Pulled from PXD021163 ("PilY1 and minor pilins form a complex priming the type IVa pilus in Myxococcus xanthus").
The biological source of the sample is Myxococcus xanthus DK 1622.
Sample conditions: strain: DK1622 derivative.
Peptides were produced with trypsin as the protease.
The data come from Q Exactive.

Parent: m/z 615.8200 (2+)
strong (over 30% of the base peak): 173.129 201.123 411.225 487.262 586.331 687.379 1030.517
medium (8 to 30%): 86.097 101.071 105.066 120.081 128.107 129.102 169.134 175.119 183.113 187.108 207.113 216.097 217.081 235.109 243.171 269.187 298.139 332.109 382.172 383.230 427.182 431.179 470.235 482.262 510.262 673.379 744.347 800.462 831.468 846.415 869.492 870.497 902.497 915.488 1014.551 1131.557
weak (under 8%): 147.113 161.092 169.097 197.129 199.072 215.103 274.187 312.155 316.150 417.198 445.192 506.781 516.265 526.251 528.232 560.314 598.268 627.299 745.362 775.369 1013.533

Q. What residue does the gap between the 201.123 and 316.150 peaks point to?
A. Observed 115.027, residue mass 115.027, matched to aspartate (D).

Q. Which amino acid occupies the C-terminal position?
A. Arginine, written R.

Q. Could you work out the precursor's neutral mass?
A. 1229.625 Da, which is the difference m/z − 1.00728 multiplied by 2.

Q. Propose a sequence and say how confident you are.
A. VTDDLTVPAGSR (99%)

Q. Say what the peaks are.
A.
m/z 86.097: L/I immonium
m/z 169.097: internal PA
m/z 169.134: internal VP-CO
m/z 173.129: a2
m/z 175.119: y1
m/z 183.113: b2-H2O
m/z 197.129: internal VP
m/z 199.072: internal TD-H2O
m/z 201.123: b2
m/z 216.097: internal AGS
m/z 217.081: internal TD
m/z 298.139: b3-H2O
m/z 316.150: b3
m/z 332.109: internal TDD
m/z 431.179: b4
m/z 445.192: internal TDDL
m/z 470.235: y5-NH3
m/z 487.262: y5
m/z 526.251: b5-H2O
m/z 586.331: y6
m/z 627.299: b6-H2O
m/z 687.379: y7
m/z 800.462: y8
m/z 915.488: y9
m/z 1030.517: y10
m/z 1131.557: y11

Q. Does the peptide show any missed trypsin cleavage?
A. No missed cleavages.

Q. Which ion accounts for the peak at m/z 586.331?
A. Peak m/z 586.331 -> y6: the last 6 residues (VPAGSR), charge 1+.

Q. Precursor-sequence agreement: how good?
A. m/z (calc) = 615.8199; error = +0.2 ppm.

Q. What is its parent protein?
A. Lipoprotein (MXAN_5290, Q1D1N1), residues 130 to 141.